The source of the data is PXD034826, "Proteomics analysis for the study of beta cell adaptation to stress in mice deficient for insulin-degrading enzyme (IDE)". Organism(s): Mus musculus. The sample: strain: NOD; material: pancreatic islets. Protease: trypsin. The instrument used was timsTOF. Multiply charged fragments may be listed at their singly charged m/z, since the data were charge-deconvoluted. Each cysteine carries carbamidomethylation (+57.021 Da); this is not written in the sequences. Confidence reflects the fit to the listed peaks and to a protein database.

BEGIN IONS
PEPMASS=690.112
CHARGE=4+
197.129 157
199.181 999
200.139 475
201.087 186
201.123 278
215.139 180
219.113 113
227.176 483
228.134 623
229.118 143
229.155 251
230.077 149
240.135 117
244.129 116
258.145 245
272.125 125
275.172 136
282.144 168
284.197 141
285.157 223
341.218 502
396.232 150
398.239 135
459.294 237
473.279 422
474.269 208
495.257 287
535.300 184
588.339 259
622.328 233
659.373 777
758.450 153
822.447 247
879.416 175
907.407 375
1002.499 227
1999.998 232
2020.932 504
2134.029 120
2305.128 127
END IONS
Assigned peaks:
197.129 int. IT-H2O
199.181 a2
200.139 int. LN-CO
201.087 int. AE
201.123 int. EV-CO
215.139 int. IT
227.176 b2
228.134 int. LN
229.118 int. EV
258.145 y2-NH3
272.125 int. AEA
275.172 y2
284.197 int. LGL
285.157 int. NLG
341.218 b3
398.239 int. LNLG
459.294 y4
588.339 y5
659.373 y6
1999.998 b18
2020.932 y18
2134.029 y19
Best hit: LLNLGLITESQAHTLEDEVAEALQK plus a sodium ion in place of a proton (+21.982 Da), site not determined
Confidence in the match: 0.40
Not ruled out: another sequence or form, probability 0.60